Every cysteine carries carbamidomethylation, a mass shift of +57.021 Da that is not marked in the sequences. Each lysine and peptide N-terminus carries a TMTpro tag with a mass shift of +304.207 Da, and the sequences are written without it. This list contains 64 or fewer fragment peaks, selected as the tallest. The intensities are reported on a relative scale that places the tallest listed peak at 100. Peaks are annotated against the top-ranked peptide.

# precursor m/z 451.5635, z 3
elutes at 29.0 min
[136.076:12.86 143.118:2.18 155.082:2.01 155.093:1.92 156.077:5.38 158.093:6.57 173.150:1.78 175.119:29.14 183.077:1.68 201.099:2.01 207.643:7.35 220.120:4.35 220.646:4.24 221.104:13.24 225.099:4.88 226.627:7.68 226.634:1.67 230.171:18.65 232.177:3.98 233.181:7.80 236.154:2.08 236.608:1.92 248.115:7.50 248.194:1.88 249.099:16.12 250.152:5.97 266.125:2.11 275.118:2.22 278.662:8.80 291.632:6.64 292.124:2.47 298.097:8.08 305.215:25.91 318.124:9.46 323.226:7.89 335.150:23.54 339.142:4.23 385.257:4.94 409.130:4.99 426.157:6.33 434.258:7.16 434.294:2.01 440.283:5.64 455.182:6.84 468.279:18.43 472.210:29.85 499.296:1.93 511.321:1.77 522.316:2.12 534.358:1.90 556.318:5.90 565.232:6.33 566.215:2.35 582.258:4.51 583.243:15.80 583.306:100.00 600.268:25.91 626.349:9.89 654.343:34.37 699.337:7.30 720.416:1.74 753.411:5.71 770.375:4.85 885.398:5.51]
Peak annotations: y1 at 175.119, y2 at 335.150, y3 at 472.210, y3(2+) at 236.608, y4 at 600.268, y5 at 699.337, y6 at 770.375, y7 at 885.398, b1 at 468.279, b2 at 583.306, b3 at 654.343, b4 at 753.411, y1-17 at 158.093, y2-17 at 318.124, y3-17 at 455.182, y4-18 at 582.258, y4-17 at 583.243, y4-17(2+) at 292.124, a1 at 440.283, a3 at 626.349, int. QH at 266.125, int. HC at 298.097, int. QHC at 426.157, imm. Y at 136.076, intact tag at 305.215
Candidate peptides:
- YDAVQHCR, 0.99
PTMs: only the fixed ones; Molecular formula: C51[13C]7H90N16[15N]2O17S; Calculated mass: 1351.6628 Da; Precursor mass error: +4.4 ppm; Bonds covered: 7 of 7; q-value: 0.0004; Protein: Choline-phosphate cytidylyltransferase A (Pcyt1a, P19836); Organism: Rattus norvegicus; Neutral mass: 1351.669 Da

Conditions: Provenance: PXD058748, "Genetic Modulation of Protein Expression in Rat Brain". Sample: Rattus norvegicus. Conditions of this sample: material: whole brain. Proteolytic enzyme: trypsin. MS/MS on Orbitrap Fusion, fragmentation by HCD.